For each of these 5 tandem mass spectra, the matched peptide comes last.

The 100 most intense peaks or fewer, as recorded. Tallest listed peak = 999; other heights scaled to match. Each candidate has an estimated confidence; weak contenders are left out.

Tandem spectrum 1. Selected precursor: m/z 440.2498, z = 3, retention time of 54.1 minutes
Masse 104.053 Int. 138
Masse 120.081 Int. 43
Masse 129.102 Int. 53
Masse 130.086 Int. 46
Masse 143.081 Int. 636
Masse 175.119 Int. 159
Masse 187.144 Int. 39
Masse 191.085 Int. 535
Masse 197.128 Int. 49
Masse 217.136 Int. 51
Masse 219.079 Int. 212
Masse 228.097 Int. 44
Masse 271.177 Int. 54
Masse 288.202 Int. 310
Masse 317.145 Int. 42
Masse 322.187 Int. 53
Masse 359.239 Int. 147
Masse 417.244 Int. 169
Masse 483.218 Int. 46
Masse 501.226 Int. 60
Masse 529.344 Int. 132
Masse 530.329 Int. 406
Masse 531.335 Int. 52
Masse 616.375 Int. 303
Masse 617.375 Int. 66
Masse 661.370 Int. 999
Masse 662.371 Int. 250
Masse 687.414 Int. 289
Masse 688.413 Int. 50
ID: TTSSAAIASGLALR (fairly high)
Calculated mass: 1317.7252 Da; Precursor error: +1.8 ppm; Measured neutral mass: 1317.728 Da
Fragment annotation:
y1+: 175.119
y2-NH3+: 271.177
y2+: 288.202
internal-SSAA: 317.145
y3+: 359.239
b6-H2O+: 501.226
y5+: 529.344
y6+: 616.375
y6+ isotope: 617.375
y7+: 687.414
y7+ isotope: 688.413

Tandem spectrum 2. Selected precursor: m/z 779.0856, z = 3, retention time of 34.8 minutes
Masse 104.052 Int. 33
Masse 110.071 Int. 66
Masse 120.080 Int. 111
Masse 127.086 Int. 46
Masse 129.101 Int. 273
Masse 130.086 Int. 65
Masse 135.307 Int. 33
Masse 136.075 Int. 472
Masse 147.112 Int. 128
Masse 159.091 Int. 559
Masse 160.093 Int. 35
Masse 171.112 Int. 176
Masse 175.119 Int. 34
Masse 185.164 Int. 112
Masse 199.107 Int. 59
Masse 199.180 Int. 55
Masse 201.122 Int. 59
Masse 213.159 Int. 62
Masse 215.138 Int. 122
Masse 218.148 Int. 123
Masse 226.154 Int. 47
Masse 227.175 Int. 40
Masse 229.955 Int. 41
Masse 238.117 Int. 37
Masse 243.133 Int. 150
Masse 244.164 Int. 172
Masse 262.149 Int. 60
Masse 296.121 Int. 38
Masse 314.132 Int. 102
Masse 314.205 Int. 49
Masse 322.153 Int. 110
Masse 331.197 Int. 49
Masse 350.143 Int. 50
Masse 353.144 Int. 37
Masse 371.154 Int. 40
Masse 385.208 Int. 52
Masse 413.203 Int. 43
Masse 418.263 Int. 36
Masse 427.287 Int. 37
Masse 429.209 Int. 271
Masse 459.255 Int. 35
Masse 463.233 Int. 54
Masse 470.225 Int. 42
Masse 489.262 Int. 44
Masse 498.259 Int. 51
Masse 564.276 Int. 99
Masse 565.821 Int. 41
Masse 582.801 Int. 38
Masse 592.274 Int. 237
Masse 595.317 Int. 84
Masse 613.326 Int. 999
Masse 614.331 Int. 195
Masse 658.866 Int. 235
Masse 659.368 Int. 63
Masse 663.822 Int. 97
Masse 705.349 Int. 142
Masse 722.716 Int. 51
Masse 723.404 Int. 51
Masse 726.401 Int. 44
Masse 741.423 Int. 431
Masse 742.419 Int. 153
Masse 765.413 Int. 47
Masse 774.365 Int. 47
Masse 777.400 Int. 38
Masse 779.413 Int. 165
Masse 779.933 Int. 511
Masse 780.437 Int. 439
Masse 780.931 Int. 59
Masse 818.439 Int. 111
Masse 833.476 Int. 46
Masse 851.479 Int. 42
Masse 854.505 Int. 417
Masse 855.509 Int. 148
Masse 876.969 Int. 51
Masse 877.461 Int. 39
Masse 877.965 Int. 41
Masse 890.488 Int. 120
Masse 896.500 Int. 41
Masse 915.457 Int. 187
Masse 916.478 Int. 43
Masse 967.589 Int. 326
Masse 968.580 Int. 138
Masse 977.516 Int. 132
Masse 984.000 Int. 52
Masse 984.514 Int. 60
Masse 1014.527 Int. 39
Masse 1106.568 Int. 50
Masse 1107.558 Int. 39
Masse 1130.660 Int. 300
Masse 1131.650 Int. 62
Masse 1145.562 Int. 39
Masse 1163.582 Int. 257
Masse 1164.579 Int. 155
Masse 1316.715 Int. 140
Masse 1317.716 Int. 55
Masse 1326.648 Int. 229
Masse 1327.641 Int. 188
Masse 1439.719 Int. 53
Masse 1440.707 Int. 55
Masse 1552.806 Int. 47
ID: IGPTDVSILIYGESGTGKETVAK (high)
Calculated mass: 2334.2319 Da; Precursor error: +1.3 ppm; Measured neutral mass: 2334.235 Da
Fragment annotation:
y1-H2O+: 129.101
y1-NH3+: 130.086
imm Y: 136.075
y1+: 147.112
b2+: 171.112
y2-NH3+: 201.122
y2+: 218.148
internal-PTD-H2O: 296.121
internal-PTD: 314.132
internal-SIL: 314.205
internal-GPTD: 371.154
internal-PTDV: 413.203
y4+: 418.263
internal-SILI: 427.287
y10++: 489.262
y13++: 663.822
b8-H2O+: 765.413
y8+: 833.476
y17++: 876.969
y9+: 890.488
b9+: 896.500
y10+: 977.516
y19++: 984.000
y11+: 1106.568
y12-H2O+: 1145.562
y12+: 1163.582
y12+ isotope: 1164.579
y13+: 1326.648
y13+ isotope: 1327.641
y14+: 1439.719
y15+: 1552.806

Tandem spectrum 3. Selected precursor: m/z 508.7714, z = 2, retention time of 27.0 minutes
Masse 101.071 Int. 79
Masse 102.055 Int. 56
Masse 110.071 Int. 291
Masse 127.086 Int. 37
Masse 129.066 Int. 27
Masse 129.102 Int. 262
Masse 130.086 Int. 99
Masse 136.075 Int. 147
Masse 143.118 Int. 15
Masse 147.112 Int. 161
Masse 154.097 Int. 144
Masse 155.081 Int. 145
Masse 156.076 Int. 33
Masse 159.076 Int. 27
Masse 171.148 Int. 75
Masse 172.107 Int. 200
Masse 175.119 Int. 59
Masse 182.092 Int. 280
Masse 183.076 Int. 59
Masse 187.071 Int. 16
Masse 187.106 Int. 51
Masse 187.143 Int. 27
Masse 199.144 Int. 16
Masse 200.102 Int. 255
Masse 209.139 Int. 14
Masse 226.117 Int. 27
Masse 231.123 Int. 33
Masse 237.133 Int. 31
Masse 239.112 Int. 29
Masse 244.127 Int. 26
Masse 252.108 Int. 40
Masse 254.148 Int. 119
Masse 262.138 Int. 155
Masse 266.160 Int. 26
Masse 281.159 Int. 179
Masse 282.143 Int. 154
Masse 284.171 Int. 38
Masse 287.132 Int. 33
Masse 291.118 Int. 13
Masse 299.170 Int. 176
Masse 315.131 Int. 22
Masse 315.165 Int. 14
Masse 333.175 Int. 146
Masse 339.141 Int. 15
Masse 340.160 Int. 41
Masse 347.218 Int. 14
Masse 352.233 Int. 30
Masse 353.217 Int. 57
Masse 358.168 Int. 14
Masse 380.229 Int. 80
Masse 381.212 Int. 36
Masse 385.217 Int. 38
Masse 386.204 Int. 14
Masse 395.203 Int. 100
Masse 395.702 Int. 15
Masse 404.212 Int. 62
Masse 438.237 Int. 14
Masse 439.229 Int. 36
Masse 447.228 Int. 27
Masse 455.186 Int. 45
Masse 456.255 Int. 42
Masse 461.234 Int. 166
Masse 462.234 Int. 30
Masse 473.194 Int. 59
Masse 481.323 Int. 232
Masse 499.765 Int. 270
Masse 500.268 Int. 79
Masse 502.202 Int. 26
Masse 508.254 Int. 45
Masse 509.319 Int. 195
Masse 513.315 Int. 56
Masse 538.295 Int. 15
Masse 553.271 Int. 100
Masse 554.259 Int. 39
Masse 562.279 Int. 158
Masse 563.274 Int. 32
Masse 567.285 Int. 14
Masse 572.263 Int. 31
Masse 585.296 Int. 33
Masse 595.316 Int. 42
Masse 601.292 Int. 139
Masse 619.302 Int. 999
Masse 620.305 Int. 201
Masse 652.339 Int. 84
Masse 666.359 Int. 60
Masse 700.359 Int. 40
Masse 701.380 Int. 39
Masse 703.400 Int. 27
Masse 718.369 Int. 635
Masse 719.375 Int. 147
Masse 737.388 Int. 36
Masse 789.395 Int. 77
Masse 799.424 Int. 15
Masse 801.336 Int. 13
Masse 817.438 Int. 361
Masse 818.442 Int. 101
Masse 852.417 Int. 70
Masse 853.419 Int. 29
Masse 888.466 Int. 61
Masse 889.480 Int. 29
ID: QAVVGTGAADK (high)
Calculated mass: 1015.5298 Da; Precursor error: -1.5 ppm; Measured neutral mass: 1015.528 Da
Fragment annotation:
a1+: 101.071
internal-GA: 129.066
y1-H2O+: 129.102
y1-NH3+: 130.086
y1+: 147.112
internal-GT: 159.076
internal-VV-CO: 171.148
a2+: 172.107
b2-H2O+: 182.092
b2-NH3+: 183.076
internal-AD: 187.071
internal-VV: 199.144
b2+: 200.102
y5++: 231.123
y2-H2O+: 244.127
y2+: 262.138
b3-H2O+: 281.159
b3-NH3+: 282.143
internal-GTGA: 287.132
b3+: 299.170
internal-GAAD: 315.131
y3-H2O+: 315.165
y3+: 333.175
b4-H2O+: 380.229
b4-NH3+: 381.212
y4-H2O+: 386.204
y4+: 404.212
b5-NH3+: 438.237
y5+: 461.234
y5+ isotope: 462.234
prec-H2O++: 499.765
prec-H2O++ isotope: 500.268
b6-H2O+: 538.295
y6+: 562.279
b7-H2O+: 595.316
y7-H2O+: 601.292
y7+: 619.302
y7+ isotope: 620.305
b8-H2O+: 666.359
y8-H2O+: 700.359
y8+: 718.369
y8+ isotope: 719.375
b9-H2O+: 737.388
y9-H2O+: 799.424
y9+: 817.438
y9+ isotope: 818.442
b10-H2O+: 852.417
b10-H2O+ isotope: 853.419
y10+: 888.466

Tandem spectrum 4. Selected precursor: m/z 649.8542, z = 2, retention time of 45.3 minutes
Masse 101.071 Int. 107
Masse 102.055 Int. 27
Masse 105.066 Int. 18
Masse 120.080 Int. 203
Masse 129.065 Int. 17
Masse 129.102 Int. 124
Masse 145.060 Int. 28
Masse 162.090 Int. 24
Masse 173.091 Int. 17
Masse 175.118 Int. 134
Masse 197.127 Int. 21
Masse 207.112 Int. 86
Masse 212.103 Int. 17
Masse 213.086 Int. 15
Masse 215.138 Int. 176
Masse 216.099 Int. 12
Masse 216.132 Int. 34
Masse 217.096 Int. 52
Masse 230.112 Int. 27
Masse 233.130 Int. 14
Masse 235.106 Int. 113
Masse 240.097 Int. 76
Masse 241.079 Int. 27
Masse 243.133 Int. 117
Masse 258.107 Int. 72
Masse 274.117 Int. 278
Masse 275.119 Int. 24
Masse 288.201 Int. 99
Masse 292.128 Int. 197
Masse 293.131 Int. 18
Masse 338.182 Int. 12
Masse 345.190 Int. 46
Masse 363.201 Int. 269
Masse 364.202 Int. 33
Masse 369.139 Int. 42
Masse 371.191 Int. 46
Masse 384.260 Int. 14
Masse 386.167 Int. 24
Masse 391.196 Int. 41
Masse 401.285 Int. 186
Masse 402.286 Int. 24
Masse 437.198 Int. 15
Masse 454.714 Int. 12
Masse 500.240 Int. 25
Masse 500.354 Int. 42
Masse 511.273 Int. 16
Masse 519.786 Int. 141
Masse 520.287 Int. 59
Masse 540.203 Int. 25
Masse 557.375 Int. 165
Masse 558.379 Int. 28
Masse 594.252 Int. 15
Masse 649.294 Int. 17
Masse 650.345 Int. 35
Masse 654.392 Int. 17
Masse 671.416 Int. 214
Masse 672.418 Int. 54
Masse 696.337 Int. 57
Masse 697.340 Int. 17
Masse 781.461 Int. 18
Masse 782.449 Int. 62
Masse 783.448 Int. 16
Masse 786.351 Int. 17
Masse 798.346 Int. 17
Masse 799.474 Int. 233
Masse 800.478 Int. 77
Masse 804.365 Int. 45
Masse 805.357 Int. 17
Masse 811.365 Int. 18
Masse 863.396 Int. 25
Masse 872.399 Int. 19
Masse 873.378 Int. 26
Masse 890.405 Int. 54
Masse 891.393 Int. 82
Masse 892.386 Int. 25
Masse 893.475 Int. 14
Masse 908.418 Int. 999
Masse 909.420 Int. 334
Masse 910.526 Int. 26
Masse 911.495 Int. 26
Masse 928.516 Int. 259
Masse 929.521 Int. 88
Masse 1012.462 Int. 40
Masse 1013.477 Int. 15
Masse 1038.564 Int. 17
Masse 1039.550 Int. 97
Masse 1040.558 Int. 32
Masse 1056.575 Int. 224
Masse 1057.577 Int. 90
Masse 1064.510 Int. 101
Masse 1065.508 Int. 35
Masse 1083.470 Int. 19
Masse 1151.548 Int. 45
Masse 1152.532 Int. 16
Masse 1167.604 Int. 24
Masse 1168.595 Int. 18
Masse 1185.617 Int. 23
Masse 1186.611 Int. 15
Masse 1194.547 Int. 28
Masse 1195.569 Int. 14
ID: LEQEQNGVLLR (high)
Calculated mass: 1297.6990 Da; Precursor error: -4.0 ppm; Measured neutral mass: 1297.694 Da
Fragment annotation:
imm Q: 101.071
imm E: 102.055
y1+: 175.118
a2+: 215.138
b2+: 243.133
y2+: 288.201
b3+: 371.191
y3-NH3+: 384.260
internal-QEQ: 386.167
y3+: 401.285
y3+ isotope: 402.286
y4+: 500.354
y9-H2O++: 519.786
y9-H2O++ isotope: 520.287
y5+: 557.375
y5+ isotope: 558.379
y6-NH3+: 654.392
y6+: 671.416
y6+ isotope: 672.418
y7-NH3+: 782.449
y7-NH3+ isotope: 783.448
y7+: 799.474
y7+ isotope: 800.478
y8-NH3+: 911.495
y8+: 928.516
y8+ isotope: 929.521
y9-H2O+: 1038.564
y9-NH3+: 1039.550
y9-NH3+ isotope: 1040.558
y9+: 1056.575
y9+ isotope: 1057.577
y10-H2O+: 1167.604
y10+: 1185.617
y10+ isotope: 1186.611

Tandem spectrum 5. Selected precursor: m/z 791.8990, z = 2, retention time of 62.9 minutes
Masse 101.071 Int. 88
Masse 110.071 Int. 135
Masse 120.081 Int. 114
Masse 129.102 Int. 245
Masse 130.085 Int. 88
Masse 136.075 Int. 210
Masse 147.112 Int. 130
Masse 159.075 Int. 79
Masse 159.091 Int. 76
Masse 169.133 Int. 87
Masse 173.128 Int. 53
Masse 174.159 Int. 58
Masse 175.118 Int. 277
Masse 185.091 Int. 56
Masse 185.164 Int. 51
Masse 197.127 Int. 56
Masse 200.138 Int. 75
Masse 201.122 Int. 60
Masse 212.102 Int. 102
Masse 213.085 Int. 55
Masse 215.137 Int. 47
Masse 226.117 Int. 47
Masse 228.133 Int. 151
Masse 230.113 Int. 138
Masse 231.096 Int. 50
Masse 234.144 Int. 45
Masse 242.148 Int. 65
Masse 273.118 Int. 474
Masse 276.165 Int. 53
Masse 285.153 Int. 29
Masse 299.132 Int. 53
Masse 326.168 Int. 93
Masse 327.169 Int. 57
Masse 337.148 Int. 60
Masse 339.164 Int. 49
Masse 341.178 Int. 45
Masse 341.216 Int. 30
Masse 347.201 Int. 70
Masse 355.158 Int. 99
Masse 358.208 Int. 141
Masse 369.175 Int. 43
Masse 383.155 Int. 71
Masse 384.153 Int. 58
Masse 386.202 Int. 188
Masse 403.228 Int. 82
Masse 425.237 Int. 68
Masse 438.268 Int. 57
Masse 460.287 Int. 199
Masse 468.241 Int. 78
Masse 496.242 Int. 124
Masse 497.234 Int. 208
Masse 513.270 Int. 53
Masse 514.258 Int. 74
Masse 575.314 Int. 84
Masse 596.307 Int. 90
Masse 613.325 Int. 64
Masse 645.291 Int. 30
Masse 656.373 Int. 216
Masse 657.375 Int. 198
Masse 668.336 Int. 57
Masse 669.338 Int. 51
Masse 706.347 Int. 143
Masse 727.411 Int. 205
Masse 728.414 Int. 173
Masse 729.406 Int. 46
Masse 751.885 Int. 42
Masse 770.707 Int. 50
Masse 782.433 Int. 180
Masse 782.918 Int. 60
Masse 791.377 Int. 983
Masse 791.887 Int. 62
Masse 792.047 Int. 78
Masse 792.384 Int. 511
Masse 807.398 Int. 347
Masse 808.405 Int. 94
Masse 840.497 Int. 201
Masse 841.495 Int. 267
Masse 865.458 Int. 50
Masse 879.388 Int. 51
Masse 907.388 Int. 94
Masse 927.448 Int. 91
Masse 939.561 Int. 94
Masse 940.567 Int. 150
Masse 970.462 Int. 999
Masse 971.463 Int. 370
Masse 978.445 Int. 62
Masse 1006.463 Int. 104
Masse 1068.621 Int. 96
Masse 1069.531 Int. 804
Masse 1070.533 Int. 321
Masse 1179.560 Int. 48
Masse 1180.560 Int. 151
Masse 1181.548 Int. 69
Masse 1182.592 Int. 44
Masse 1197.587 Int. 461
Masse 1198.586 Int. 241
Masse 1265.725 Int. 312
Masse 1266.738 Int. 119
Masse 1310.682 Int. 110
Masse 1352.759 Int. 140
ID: TGNLQVYTMDLATR (high)
Calculated mass: 1581.7821 Da; Precursor error: +0.9 ppm; Measured neutral mass: 1581.783 Da
Fragment annotation:
imm Q: 101.071
imm Y: 136.075
b2+: 159.075
y1+: 175.118
internal-NL-CO: 200.138
internal-NL: 228.133
internal-LQ: 242.148
b3+: 273.118
y2+: 276.165
internal-GNL: 285.153
internal-LQV: 341.216
y3+: 347.201
a4+: 358.208
b4-NH3+: 369.175
b4+: 386.202
y4+: 460.287
b5-H2O+: 496.242
b5-NH3+: 497.234
b5+: 514.258
y5+: 575.314
b6-NH3+: 596.307
b6+: 613.325
y6+: 706.347
y7+: 807.398
y7+ isotope: 808.405
y8+: 970.462
y8+ isotope: 971.463
y9+: 1069.531
y9+ isotope: 1070.533
y10-NH3+: 1180.560
y10+: 1197.587
y10+ isotope: 1198.586
y11+: 1310.682

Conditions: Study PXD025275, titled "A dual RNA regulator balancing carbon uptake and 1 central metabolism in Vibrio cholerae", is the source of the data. Biological source: Vibrio cholerae O1 biovar El Tor str. N16961. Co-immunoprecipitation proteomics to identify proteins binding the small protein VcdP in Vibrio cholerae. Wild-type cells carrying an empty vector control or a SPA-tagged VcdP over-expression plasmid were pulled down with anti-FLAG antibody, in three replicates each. Anti-FLAG co-immunoprecipitation from mid-log LB cultures; SP3 cleanup, reduction, alkylation, trypsin digestion; nanoLC on Acclaim PepMap C18 (50 cm) coupled to Q Exactive Plus; Proteome Discoverer SequestHT search. Sample conditions: material: cell lysate immunoprecipitate; genotype: wild type with SPA-tagged vcdP over-expression plasmid; treatment: anti-FLAG pull-down; medium: LB; time: mid-log phase. Protein cleavage by trypsin. Acquisition: HCD on Q Exactive Plus.